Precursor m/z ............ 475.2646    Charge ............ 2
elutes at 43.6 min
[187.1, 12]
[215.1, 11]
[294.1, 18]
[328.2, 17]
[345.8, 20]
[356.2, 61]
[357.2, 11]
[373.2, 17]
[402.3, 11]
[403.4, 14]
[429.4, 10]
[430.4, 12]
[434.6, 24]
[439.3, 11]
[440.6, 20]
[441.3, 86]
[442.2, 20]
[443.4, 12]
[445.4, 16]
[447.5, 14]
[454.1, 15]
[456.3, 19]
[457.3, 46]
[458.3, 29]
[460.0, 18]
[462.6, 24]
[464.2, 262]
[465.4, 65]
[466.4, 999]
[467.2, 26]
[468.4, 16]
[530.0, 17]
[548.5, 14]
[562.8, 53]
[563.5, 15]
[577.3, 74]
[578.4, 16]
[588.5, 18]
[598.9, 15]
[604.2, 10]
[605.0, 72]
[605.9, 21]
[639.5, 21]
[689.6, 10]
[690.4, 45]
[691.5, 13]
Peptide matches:
- QMIIGIM[Oxidation]K (prob. 0.95)
Calculated monoisotopic mass: 948.5136 Da | Explained intensity: 67% | Backbone bonds with an ion: 3 of 7
Peak labels:
  464.2 y4
  577.3 y5 +I
  690.4 y6 +I
  356.2 b3-NH3
  639.5 b6-NH3
  466.4 p-H2O 2+
  357.2 b3-NH3 13C
  465.4 y4 13C
  578.4 y5 13C
  691.5 y6 13C

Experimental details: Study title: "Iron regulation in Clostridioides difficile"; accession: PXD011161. Sample organism: Clostridioides difficile 050-P50-2011. Experimental condition: material: cells (cytoplasmic proteome); genotype: wild type; treatment: low iron; dose: 0.2 µM iron; time: exponential growth phase; medium: Clostridium difficile minimal medium (CDMM). Enzymatic digestion was performed using trypsin. Instrument: LTQ Orbitrap Elite (fragmentation by CID). Fragment m/z values are accurate only to about 0.5.